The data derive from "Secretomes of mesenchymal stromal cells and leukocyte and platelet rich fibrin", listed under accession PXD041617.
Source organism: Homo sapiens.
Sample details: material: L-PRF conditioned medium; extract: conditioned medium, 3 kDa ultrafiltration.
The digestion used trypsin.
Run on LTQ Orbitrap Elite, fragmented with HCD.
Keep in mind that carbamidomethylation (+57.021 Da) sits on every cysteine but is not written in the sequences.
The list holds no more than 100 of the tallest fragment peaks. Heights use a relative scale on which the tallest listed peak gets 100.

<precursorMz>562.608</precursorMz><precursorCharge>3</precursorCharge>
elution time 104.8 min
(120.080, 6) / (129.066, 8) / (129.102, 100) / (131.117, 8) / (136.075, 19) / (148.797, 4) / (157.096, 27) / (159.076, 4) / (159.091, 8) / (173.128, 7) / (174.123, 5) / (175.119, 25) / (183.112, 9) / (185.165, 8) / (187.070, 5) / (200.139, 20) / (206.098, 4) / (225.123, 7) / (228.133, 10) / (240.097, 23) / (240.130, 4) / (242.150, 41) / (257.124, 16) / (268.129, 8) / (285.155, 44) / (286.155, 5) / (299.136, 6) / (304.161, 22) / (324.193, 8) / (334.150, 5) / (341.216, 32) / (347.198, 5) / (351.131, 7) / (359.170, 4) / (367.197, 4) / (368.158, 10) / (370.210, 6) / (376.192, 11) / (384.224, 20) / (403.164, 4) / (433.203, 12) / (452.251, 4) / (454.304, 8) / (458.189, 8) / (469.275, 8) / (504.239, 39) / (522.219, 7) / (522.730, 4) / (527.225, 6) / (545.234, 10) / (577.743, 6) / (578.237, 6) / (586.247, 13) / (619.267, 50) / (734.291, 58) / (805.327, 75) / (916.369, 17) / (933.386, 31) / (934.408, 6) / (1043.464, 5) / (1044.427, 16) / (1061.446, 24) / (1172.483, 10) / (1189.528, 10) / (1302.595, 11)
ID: [Carbamyl]-IQVLQQQADDAEER
Posterior probability: 0.80
Neutral mass: 1684.802 Da
Peak labels:
m/z 175.119: y(1)
m/z 304.161: y(2)
m/z 433.203: y(3)
m/z 504.239: y(4)
m/z 619.267: y(5)
m/z 734.291: y(6)
m/z 805.327: y(7)
m/z 403.164: y(7)(2+)
m/z 933.386: y(8)
m/z 1061.446: y(9)
m/z 1302.595: y(11)
m/z 157.096: b(1)
m/z 285.155: b(2)
m/z 384.224: b(3)
m/z 286.155: y(2)-18
m/z 916.369: y(8)-17
m/z 458.189: y(8)-18(2+)
m/z 1044.427: y(9)-17
m/z 522.219: y(9)-18(2+)
m/z 1172.483: y(10)-17
m/z 586.247: y(10)-18(2+)
m/z 268.129: b(2)-17
m/z 367.197: b(3)-17
m/z 129.102: a(1)
m/z 159.076: AD-28 internal
m/z 187.070: AD internal
m/z 200.139: QV-28 internal
m/z 228.133: QV internal
m/z 242.150: LQ internal
m/z 257.124: QQ internal
m/z 341.216: QVL internal
m/z 370.210: LQQ internal
m/z 469.275: QVLQ internal